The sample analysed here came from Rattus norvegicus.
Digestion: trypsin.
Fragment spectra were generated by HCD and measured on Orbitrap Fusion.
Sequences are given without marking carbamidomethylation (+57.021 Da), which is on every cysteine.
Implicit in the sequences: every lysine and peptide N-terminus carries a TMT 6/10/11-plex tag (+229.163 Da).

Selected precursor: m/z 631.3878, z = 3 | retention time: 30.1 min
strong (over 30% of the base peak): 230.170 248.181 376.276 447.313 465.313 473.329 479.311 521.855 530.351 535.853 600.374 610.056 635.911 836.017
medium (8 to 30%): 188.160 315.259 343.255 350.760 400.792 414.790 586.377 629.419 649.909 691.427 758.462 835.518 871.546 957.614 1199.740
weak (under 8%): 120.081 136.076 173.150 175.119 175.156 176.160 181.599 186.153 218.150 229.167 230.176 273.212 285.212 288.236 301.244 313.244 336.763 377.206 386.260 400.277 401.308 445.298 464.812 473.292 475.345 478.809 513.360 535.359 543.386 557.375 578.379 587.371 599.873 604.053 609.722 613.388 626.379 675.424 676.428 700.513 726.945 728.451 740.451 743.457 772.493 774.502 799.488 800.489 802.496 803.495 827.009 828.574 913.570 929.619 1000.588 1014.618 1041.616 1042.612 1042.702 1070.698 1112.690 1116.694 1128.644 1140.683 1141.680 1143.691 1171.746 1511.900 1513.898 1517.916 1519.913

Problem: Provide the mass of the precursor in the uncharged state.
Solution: (m/z − 1.00728) × 3 = 1891.142 Da.

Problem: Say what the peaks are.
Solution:
376.276: y1
447.313: y2
343.255: b1
700.513: b2
350.760: b2²⁺
828.574: b3
414.790: b3²⁺
957.614: b4
479.311: b4²⁺
1070.698: b5
535.853: b5²⁺
1199.740: b6
600.374: b6²⁺
649.909: b7²⁺
530.351: y3-CH4SO
629.419: y4-CH4SO
758.462: y5-CH4SO
871.546: y6-CH4SO
1000.588: y7-CH4SO
1128.644: y8-CH4SO
315.259: a1
929.619: a4
1042.702: a5
1171.746: a6
610.056: p-CH4SO³⁺
728.451: KQEI internal
230.170: cleaved tag

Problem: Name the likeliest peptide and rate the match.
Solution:
1. LKQEIEVM(ox)AK (confidence 0.99)